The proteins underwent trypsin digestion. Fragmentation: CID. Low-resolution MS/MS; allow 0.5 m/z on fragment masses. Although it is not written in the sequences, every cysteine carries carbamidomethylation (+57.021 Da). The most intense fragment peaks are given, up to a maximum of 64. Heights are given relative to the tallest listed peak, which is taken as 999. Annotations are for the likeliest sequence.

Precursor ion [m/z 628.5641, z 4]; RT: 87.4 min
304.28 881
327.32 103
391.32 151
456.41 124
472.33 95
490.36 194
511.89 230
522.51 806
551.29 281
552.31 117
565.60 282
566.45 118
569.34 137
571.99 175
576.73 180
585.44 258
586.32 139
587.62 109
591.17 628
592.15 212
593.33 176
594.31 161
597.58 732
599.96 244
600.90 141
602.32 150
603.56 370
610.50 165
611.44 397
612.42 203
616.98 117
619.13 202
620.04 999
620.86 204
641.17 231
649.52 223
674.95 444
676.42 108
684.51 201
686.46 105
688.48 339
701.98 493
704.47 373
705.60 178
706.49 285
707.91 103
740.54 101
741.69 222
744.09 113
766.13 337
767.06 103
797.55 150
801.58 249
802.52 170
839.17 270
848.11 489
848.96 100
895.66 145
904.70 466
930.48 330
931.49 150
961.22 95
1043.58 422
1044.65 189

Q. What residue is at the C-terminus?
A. Arginine [R].

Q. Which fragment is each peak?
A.
ion	m/z
y5	591.17
y5 iso1	592.15
b13++	597.58
b19+++	603.56
y17+++	620.04
b21+++	674.95
y6	704.47
y6 iso1	705.60
b17++	797.55
b18++	848.11
b19++	904.70
b20++	961.22

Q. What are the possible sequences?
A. KGAGPTAAGESHEDAVDTILTVTDR
How sure: confident, 99%

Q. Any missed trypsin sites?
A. 1, located after K1.

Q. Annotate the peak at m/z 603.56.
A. Ion b19+++ is the peak at m/z 603.56: the first 19 residues (KGAGPTAAGESHEDAVDTI), charge 3+.

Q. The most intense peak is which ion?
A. What appears at m/z 620.04 is y17+++, namely the last 17 residues (GESHEDAVDTILTVTDR), charge 3+.